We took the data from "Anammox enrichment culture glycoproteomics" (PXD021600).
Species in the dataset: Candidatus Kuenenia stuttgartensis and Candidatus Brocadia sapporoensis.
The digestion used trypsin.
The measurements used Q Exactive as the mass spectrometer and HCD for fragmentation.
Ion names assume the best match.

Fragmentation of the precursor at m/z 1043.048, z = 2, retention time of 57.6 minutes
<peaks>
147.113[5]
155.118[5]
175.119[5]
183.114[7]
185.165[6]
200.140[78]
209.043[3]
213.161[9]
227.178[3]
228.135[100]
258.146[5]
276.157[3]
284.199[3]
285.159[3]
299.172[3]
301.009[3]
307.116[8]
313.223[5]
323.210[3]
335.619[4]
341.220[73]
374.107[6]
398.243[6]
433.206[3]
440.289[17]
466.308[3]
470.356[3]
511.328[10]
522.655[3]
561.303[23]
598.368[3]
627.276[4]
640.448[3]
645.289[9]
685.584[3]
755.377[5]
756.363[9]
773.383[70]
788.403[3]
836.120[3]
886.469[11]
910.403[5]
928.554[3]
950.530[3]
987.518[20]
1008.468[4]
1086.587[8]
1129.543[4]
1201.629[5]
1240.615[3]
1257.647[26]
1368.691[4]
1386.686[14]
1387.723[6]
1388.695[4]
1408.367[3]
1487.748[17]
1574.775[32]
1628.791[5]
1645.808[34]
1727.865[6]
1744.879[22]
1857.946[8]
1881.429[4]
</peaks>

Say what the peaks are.
y1 at 147.11; internal-IV-CO at 185.17; a2 at 200.14; internal-IV at 213.16; internal-II at 227.18; b2 at 228.14; y2-H2O at 258.15; y2 at 276.16; internal-IVA at 284.20; a3 at 313.22; b3-H2O at 323.21; b3 at 341.22; b4 at 440.29; b5 at 511.33; y4 at 561.30; internal-PDREE at 627.28; y6-H2O at 755.38; y6-NH3 at 756.36; y6 at 773.38; y7 at 886.47; y8 at 987.52; y9 at 1086.59; y11-NH3 at 1240.62; y11 at 1257.65; y12-H2O at 1368.69; y12 at 1386.69; y13 at 1487.75; y14 at 1574.78; y15-NH3 at 1628.79; y15 at 1645.81; y16-NH3 at 1727.87; y16 at 1744.88; y17 at 1857.95

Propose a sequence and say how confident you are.
NIIVASTEGNVTIPDREEK
Conf.: confident

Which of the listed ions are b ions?
b2, b3, b4 and b5.

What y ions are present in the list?
y1, y2, y4, y6, y7, y8, y9, y11, y12, y13, y14, y15, y16 and y17.

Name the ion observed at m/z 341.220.
That's b3 at m/z 341.220, in other words the first 3 residues (NII), charge 1+.

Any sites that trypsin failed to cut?
n = 1; after R16.